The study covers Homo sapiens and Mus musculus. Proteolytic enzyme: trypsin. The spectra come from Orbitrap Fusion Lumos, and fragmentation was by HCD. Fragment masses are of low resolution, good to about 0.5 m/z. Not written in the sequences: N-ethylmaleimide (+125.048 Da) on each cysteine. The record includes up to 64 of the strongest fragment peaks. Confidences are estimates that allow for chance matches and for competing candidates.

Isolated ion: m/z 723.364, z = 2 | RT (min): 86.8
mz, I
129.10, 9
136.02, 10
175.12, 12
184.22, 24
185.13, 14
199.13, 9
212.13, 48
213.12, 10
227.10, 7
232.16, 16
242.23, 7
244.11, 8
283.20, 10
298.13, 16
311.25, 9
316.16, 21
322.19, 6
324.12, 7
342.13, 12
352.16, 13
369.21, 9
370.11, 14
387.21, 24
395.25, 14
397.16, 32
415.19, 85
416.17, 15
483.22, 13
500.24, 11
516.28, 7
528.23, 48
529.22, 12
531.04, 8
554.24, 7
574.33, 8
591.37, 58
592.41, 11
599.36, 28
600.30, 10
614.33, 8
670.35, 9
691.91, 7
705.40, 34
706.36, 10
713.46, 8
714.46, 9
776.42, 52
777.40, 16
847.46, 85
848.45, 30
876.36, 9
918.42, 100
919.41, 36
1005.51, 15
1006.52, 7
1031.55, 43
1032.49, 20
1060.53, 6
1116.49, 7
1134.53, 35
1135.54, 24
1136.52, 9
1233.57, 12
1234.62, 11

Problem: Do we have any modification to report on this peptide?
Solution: No modification to report.

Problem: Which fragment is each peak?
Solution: 175.12 y1 | 232.16 y2 | 395.25 y3 | 591.37 y5 | 705.40 y6 | 776.42 y7 | 847.46 y8 | 918.42 y9 | 1031.55 y10 | 516.28 y10(2+) | 316.16 b2 | 415.19 b3 | 528.23 b4 | 599.36 b5 | 670.35 b6 | 574.33 y5-17 | 298.13 b2-18 | 397.16 b3-18 | 387.21 a3 | 500.24 a4 | 713.46 a7 | 714.46 p-18(2+) | 136.02 immonium Y | 416.17 b3 iso1 | 529.22 b4 iso1 | 592.41 y5 iso1 | 600.30 b5 iso1 | 706.36 y6 iso1 | 777.40 y7 iso1 | 848.45 y8 iso1 | 919.41 y9 iso1 | 1032.49 y10 iso1

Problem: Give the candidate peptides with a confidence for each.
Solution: CSVLAAANPVYGR (99%)

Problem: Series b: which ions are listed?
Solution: b2, b3, b4, b5 and b6.

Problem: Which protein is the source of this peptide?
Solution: DNA replication licensing factor MCM3 (MCM3, P25205, Homo sapiens), residues 446 to 458; it is shared, with other genes numbering 1.

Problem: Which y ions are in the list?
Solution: y1, y2, y3, y5, y6, y7, y8, y9 and y10.